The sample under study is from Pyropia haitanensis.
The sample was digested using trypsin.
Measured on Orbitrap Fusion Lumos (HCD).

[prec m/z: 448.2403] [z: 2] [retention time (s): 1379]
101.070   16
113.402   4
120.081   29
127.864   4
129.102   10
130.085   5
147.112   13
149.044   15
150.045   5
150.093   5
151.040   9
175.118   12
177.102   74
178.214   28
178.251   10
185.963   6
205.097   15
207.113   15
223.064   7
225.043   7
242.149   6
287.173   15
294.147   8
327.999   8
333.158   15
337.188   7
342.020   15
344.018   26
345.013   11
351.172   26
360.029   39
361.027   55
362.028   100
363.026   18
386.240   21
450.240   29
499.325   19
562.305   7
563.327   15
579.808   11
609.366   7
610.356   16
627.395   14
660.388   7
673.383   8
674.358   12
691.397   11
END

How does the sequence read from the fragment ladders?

Given a precursor m/z of 448.2403 and a charge of 2+, the neutral mass equals 894.466 Da.

y-ion series, C-terminus onward, starting at 19.018 (water plus a proton):
y1 147.112: +128.094 = K
y2 294.147: +147.035 = M(+15.99)
y3 351.172: +57.025 = G
y4 450.240: +99.068 = V
y5 563.327: +113.087 = L/I
Gap from the last y ion to MH+: 332.15 = an unresolved gap

b-ion ladder, read starting at the N-terminus, from a single proton (1.007):
b2 205.097: +204.090 = tentatively F + G, order unknown
b3 333.158: +128.061 = Q

The steps fix <204.090>QLVGM[Oxidation]K, where a mass stands for residues that they leave open. L stands for leucine or isoleucine, which have the same mass.

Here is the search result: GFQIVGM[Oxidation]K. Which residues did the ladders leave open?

The gap of 204.090 is GF, calculated 204.090.
The whole peptide comes to 894.463 Da, against 894.466 measured.

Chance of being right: 99%
Assignments: y1 = 147.112; y2 = 294.147; y3 = 351.172; y4 = 450.240; y5 = 563.327; b2 = 205.097; b3 = 333.158; y1-H2O = 129.102; y1-NH3 = 130.085; y3-CH4SO = 287.173; y4-CH4SO = 386.240; y5-CH4SO = 499.325; y6-NH3 = 674.358; a2 = 177.102; immonium Q = 101.070; immonium F = 120.081